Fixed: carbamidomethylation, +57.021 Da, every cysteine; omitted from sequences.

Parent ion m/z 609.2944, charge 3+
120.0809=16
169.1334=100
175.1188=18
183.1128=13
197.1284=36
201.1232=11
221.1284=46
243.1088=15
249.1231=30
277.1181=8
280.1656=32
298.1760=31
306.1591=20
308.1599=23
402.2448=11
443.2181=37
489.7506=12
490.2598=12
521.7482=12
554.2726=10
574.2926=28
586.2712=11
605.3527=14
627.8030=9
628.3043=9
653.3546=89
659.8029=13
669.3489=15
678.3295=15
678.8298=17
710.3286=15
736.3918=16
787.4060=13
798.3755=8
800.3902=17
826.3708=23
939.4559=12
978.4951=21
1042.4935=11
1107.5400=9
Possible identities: {"[Gln->pyro-Glu]-QVPVTFEGGQM[Oxidation]PIHMR": "99%"}
Modifications: cyclisation to pyroglutamate on the N-terminus and oxidation on M11
Formula: C80H124N22O23S2
Theoretical neutral mass: 1824.8651 Da
Matched intensity: 86%
Backbone bonds with an ion: 10 of 15
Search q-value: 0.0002
Neutral mass: 1824.861 Da
Order not fixed by the main ion series: Q1-P3, G8-Q10, P12-I13
Ions assigned:
120.0809=16 <Imm-F>
169.1334=100 <int(VP-CO)>
175.1188=18 <y_1>
183.1128=13 <a_2>
197.1284=36 <int(VP)>
201.1232=11 <int(VT)>
221.1284=46 <int(TF-CO)>
243.1088=15 <int(GGQ)>
249.1231=30 <int(TF)>
277.1181=8 <int(FE)>
280.1656=32 <a_3>
298.1760=31 <int(PVT)>
306.1591=20 <y_2>
308.1599=23 <b_3>
402.2448=11 <n/a>
443.2181=37 <y_3>
489.7506=12 <y_9-CH4SO²⁺>
490.2598=12 <y_9-CH4SO²⁺ isotope>
521.7482=12 <y_9²⁺>
554.2726=10 <y_10-CH4SO²⁺>
574.2926=28 <n/a>
586.2712=11 <y_10²⁺>
605.3527=14 <n/a>
627.8030=9 <y_11-CH4SO²⁺>
628.3043=9 <y_11-CH4SO²⁺ isotope>
653.3546=89 <y_5>
659.8029=13 <y_11²⁺>
669.3489=15 <n/a>
678.3295=15 <y_12-CH4SO²⁺>
678.8298=17 <y_12-CH4SO²⁺ isotope>
710.3286=15 <y_12²⁺>
736.3918=16 <y_6-CH4SO>
787.4060=13 <n/a>
798.3755=8 <n/a>
800.3902=17 <y_6>
826.3708=23 <n/a>
939.4559=12 <n/a>
978.4951=21 <y_9-CH4SO>
1042.4935=11 <y_9>
1107.5400=9 <y_10-CH4SO>
Likely interfering peptide: FRTEYEIVNVGDINR [z=3] - y_3 402.2448, y_5 574.2926, y_7 787.4060, b_6 826.3708, b_7 939.4559

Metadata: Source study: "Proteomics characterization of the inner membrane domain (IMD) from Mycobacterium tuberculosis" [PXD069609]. Organism of origin: Mycobacterium tuberculosis TBR27. Sample conditions: material: inner membrane domain fraction; medium: Middlebrook 7H9 with OADC. Proteins were cut into peptides with trypsin. Which instrument? Q Exactive.